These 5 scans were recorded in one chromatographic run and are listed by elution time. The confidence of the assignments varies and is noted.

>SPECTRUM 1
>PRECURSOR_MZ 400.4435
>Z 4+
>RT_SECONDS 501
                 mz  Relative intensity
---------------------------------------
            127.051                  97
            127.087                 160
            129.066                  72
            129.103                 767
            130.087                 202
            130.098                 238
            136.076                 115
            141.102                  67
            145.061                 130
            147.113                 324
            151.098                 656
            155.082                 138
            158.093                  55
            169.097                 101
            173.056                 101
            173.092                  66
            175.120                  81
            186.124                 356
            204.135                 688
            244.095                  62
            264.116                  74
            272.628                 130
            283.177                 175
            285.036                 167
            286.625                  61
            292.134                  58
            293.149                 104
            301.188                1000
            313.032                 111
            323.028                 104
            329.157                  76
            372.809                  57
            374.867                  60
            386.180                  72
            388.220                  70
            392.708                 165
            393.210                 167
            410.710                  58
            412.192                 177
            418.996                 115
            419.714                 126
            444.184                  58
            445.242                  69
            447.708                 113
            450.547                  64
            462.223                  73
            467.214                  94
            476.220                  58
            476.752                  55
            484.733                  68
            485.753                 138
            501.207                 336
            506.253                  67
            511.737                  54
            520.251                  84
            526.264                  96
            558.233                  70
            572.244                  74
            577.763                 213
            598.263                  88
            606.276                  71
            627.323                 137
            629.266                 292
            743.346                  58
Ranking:
* GDRGDAGPK[+57.0215]GADGSPGK (70%)
* none of these (30%)
Assigned peaks:
127.087  internal-GP-CO
129.066  internal-AG
129.103  y1-H2O
130.087  y1-NH3
145.061  a2
147.113  y1
151.098  y3²⁺
155.082  internal-GP
173.056  b2
186.124  y2-H2O
204.135  y2
244.095  internal-GDA
283.177  y3-H2O
286.625  b6²⁺
301.188  y3
329.157  b3
386.180  b4
388.220  y4
444.184  internal-DRGD
445.242  y5
447.708  b9-NH3²⁺
476.220  b10-NH3²⁺
476.752  y10-H2O²⁺
484.733  b10²⁺
485.753  y10²⁺
501.207  b5
511.737  b11-NH3²⁺
520.251  b11²⁺
526.264  internal-PK[+57.0215]GAD
572.244  b6
577.763  b12²⁺
606.276  b13²⁺
629.266  b7

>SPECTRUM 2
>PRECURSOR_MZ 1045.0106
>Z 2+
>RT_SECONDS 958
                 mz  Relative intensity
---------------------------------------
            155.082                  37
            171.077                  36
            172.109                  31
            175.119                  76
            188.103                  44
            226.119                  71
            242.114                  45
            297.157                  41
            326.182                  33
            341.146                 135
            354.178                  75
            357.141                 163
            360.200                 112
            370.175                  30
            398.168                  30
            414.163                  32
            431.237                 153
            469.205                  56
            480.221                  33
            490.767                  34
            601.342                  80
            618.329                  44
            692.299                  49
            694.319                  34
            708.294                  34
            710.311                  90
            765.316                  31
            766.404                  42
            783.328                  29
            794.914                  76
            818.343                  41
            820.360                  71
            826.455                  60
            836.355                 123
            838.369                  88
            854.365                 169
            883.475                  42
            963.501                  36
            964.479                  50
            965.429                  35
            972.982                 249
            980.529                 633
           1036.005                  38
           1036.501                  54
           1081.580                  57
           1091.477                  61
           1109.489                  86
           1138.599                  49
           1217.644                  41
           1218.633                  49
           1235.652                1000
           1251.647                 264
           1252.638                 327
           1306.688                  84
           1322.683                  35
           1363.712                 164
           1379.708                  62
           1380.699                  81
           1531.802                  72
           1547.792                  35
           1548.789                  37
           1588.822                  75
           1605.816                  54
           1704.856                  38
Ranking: none found

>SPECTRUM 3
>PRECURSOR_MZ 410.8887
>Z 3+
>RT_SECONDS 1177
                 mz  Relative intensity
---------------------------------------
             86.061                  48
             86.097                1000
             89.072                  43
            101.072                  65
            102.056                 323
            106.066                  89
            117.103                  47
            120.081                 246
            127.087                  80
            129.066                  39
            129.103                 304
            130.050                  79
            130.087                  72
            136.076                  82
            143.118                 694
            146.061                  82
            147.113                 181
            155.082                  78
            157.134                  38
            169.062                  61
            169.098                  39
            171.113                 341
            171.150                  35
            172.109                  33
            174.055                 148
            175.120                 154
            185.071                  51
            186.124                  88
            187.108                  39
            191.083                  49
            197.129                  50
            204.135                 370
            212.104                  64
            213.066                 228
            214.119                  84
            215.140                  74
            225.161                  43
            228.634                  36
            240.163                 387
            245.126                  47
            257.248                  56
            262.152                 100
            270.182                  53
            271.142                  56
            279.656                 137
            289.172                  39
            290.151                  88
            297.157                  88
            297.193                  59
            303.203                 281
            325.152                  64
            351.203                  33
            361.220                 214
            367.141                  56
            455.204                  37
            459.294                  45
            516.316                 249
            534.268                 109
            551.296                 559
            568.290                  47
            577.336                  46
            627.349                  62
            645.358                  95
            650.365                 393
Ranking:
* AW[+3.9949]GPGLEGGVVGK (80%)
* none of these (20%)
Assigned peaks:
86.097  Imm-L/I
102.056  Imm-E
129.103  y1-H2O
130.087  y1-NH3
147.113  y1
186.124  y2-H2O
187.108  y2-NH3
204.135  y2
212.104  internal-GPG
214.119  internal-GGV
303.203  y3
455.204  b5-H2O
459.294  y5
516.316  y6
568.290  b6-H2O
627.349  y7-H2O
645.358  y7

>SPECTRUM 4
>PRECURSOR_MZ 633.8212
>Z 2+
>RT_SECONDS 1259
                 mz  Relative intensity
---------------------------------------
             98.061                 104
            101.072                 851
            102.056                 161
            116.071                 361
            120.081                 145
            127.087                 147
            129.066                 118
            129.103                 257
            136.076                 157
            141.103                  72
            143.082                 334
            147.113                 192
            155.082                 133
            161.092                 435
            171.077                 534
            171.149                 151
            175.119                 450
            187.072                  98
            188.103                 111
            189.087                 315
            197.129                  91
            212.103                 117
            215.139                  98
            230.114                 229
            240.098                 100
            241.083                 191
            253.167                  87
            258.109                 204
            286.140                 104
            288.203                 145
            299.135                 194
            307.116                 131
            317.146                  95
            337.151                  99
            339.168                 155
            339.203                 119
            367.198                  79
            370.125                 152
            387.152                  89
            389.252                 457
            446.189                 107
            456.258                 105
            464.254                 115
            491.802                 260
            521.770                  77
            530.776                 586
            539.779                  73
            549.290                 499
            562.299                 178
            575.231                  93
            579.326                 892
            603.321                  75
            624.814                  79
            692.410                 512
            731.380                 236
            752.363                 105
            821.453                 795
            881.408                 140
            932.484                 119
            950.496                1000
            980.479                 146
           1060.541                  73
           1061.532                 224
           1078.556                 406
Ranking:
* STQEEIW[+3.9949]TLR (90%)
Modifications: oxidation to kynurenine on W7
Theoretical neutral mass: 1265.6252 Da
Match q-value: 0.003
Protein: Periplakin (PPL, O60437)
Organism: Homo sapiens
Stretches of unproven order: S1-T2
Assigned peaks:
101.072  Imm-Q
102.056  Imm-E
161.092  a2
171.077  b2-H2O
175.119  y1
189.087  b2
197.129  internal-TL-H2O
212.103  internal-TQ-H2O
215.139  internal-TL
230.114  internal-TQ
240.098  internal-QE-H2O
258.109  internal-QE
288.203  y2
299.135  b3-H2O
317.146  b3
387.152  internal-QEE
389.252  y3
446.189  b4
530.776  y8-H2O²⁺
539.779  y8²⁺
562.299  y4-NH3
575.231  b5
579.326  y4
624.814  precursor-H2O²⁺
692.410  y5
821.453  y6
932.484  y7-H2O
950.496  y7
1060.541  y8-H2O
1061.532  y8-NH3
1078.556  y8

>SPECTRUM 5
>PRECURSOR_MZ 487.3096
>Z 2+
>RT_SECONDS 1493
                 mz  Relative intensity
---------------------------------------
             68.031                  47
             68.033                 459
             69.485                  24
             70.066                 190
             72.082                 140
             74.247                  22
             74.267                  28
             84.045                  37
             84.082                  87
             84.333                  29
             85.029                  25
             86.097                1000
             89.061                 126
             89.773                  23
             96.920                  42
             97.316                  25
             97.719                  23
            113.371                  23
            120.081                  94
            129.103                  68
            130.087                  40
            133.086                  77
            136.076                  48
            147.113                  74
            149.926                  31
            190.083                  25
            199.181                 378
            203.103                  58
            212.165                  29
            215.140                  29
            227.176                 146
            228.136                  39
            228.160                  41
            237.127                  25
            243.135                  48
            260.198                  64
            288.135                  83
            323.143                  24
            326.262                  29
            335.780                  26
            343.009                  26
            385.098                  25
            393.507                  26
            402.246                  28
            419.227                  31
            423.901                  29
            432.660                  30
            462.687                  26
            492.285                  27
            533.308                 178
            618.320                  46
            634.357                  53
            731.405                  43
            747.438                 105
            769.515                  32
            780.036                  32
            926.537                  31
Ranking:
* LLLTPW[+3.9949]VK (85%)
* none of these (15%)
Modifications: oxidation to kynurenine on W6
Theoretical neutral mass: 972.6008 Da
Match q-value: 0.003
Protein: Eukaryotic translation initiation factor 3 subunit A (EIF3A, Q14152)
Organism: Homo sapiens
Stretches of unproven order: P5-V7
Assigned peaks:
70.066  Imm-P
72.082  Imm-V
84.082  Imm-K-NH3
86.097  Imm-L/I
129.103  y1-H2O
130.087  y1-NH3
147.113  y1
199.181  a2
215.140  internal-LT
227.176  b2
288.135  internal-PW[+3.9949]
419.227  y3-NH3
533.308  y4
634.357  y5
747.438  y6

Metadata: Sample from Homo sapiens. The peptides result from digestion with trypsin. Fragmentation was carried out by HCD, with Orbitrap Eclipse as the instrument.